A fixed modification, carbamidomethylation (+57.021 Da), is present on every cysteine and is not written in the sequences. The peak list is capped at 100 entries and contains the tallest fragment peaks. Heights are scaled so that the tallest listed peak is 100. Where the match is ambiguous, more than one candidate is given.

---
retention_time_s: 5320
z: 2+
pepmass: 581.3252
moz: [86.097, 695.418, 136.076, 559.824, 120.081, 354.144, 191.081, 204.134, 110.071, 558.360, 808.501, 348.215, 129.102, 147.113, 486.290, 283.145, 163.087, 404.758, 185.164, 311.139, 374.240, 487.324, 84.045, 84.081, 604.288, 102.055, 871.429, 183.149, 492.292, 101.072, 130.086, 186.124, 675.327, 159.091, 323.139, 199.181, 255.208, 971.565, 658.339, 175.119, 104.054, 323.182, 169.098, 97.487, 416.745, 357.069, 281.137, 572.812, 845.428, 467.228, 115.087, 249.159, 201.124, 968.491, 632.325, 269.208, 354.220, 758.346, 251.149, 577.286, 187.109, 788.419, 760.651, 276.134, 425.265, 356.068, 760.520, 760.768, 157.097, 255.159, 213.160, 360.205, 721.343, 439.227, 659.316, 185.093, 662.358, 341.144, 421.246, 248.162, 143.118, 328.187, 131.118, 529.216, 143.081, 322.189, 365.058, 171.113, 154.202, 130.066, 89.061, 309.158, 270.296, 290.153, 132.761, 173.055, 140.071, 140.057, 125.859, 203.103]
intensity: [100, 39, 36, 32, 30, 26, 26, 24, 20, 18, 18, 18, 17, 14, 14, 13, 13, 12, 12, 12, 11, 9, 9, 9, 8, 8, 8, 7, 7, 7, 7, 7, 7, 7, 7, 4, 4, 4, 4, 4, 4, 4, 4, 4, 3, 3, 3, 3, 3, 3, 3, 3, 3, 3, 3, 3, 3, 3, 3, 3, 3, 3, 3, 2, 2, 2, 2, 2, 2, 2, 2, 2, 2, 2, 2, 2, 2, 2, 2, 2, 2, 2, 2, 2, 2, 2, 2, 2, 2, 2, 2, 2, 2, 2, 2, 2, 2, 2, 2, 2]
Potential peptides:
#1 (carb)-FYIHAIGIGK | 99%
Modified residues: carbamylation on the N-terminus
Precursor mass error: +1.4 ppm
Observed mass: 1160.636 Da
Order taken from the database: none
Peak assignments:
147.11 y(1)
204.13 y(2)
374.24 y(4)
487.32 y(5)
558.36 y(6)
695.42 y(7)
348.22 y(7) 2+
808.50 y(8)
404.76 y(8) 2+
971.57 y(9)
486.29 y(9) 2+
191.08 b(1)
354.14 b(2)
467.23 b(3)
604.29 b(4)
675.33 b(5)
845.43 b(7)
129.10 y(1)-H2O
130.09 y(1)-NH3
186.12 y(2)-H2O
187.11 y(2)-NH3
163.09 a(1)
572.81 precursor-NH3 2+
143.12 internal IG-CO
171.11 internal IG
251.15 internal IH
322.19 internal IHA
84.08 imm K-NH3
86.10 imm L/I
110.07 imm H
120.08 imm F
136.08 imm Y

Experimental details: Material from Homo sapiens was analysed. Proteins were cut into peptides with trypsin. Fragmentation technique: HCD.